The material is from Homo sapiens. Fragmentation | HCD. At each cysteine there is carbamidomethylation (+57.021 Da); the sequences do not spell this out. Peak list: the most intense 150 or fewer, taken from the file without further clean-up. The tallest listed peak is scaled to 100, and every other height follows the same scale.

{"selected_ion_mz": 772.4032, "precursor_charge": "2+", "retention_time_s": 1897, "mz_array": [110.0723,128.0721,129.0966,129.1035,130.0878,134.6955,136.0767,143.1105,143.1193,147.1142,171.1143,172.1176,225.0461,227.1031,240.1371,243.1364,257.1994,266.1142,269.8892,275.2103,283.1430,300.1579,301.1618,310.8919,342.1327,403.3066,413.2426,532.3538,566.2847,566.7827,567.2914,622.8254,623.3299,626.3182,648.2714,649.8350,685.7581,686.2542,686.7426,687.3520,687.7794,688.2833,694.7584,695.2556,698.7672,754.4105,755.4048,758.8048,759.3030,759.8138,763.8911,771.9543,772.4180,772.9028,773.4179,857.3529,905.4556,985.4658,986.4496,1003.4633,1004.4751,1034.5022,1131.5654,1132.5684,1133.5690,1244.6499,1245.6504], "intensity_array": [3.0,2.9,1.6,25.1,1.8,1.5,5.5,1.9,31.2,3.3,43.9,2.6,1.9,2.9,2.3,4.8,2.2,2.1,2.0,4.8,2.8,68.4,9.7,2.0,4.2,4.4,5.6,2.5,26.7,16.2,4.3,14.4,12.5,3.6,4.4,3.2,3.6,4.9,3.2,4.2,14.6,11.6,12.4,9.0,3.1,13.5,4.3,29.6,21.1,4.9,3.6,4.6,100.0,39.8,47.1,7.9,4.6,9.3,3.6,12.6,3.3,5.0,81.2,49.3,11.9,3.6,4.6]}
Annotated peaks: y1 (147.1142) | y2 (275.2103) | y3 (403.3066) | y4 (532.3538) | y8 (1034.5022) | y9 (1131.5654) | y9^2 (566.2847) | y10 (1244.6499) | y10^2 (622.8254) | y11^2 (687.3520) | b2 (171.1143) | b3 (300.1579) | b4 (413.2426) | y1-18 (129.1035) | y1-17 (130.0878) | y2-18 (257.1994) | a2 (143.1193) | precursor-17^2 (763.8911) | int(PE) (227.1031) | int(LE) (243.1364) | int(PED) (342.1327) | b2 13C (172.1176) | b3 13C (301.1618) | y9^2 13C (566.7827) | y10^2 13C (623.3299) | y9 13C (1132.5684) | y9 13C2 (1133.5690) | y10 13C (1245.6504)
Leading candidate: GLELPEDEEEKKK
ID confidence: almost certain
Runners-up: n/a
Mods: none
Error: +9.1 ppm
Matched intensity: 52%
Bonds covered: 8 of 12
Neutral mass: 1542.792 Da
Residues the ladder does not order: G1-L2, E6-E9